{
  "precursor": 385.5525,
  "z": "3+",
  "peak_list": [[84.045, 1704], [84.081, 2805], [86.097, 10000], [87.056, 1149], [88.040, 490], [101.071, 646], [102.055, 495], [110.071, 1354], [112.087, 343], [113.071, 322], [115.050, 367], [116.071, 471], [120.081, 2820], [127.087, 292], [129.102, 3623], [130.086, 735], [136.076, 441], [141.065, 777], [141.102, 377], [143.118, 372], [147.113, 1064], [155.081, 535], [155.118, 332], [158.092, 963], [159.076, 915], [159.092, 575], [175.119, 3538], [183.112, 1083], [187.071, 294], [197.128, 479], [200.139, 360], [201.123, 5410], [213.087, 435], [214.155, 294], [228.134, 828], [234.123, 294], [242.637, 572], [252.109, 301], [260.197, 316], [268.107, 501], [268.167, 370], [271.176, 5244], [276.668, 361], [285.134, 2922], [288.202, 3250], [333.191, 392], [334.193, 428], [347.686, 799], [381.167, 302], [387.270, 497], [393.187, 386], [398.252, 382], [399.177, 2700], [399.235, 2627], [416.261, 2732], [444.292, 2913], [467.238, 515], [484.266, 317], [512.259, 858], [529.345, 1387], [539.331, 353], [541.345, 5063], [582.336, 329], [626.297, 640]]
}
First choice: FHNLNLQIR
Estimated confidence: very strong, 99%
Close rivals: -
Molecular formula: C52H83N17O13
Intensity explained: 55%
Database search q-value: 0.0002
Precursor neutral mass: 1153.636 Da
Residues the ladder does not order: F1-H2
Peak assignments: y1 175.119, y2 288.202, y3 416.261, y4 529.345, b2 285.134, b3 399.177, b4 512.259, y1-NH3 158.092, y2-NH3 271.176, y3-H2O 398.252, y3-NH3 399.235, b3-H2O 381.167, a4 484.266, int(NL-CO) 200.139, int(NL) 228.134, int(HN) 252.109, imm. Q-NH3 84.045, imm. L/I 86.097, imm. N 87.056, imm. Q 101.071, imm. H 110.071, imm. R-NH3 112.087, imm. F 120.081

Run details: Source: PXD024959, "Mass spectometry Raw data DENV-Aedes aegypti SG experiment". The study covers Aedes aegypti and Dengue virus. The peptides come from proteins digested with trypsin.